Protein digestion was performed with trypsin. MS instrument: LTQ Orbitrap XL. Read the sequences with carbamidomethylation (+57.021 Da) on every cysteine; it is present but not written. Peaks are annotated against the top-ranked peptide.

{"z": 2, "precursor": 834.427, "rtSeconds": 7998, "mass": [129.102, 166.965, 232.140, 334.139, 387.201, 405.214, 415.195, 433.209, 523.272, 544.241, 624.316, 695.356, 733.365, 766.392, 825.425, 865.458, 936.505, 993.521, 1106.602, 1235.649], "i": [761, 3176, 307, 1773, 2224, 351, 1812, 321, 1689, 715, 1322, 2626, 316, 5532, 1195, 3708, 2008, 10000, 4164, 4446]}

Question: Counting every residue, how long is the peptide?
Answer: The peptide is 17 residues long.

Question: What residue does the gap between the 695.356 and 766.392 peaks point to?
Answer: The gap comes to 71.036. The residue that fits is alanine (A), residue mass 71.037.

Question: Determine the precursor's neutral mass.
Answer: 1666.839 Da, found by subtracting 1.00728 from the m/z and multiplying the difference by 2.

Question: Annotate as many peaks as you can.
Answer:
y2 232.140
b3 334.139
a4 405.214
b4-H2O 415.195
b4 433.209
y5 523.272
b5-H2O 544.241
y6 624.316
y7 695.356
y8 766.392
precursor-H2O(2+) 825.425
y9 865.458
y10 936.505
y11 993.521
y12 1106.602
y13 1235.649

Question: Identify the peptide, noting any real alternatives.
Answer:
#1 EFGVELGAVAATGPHGR, probability 0.99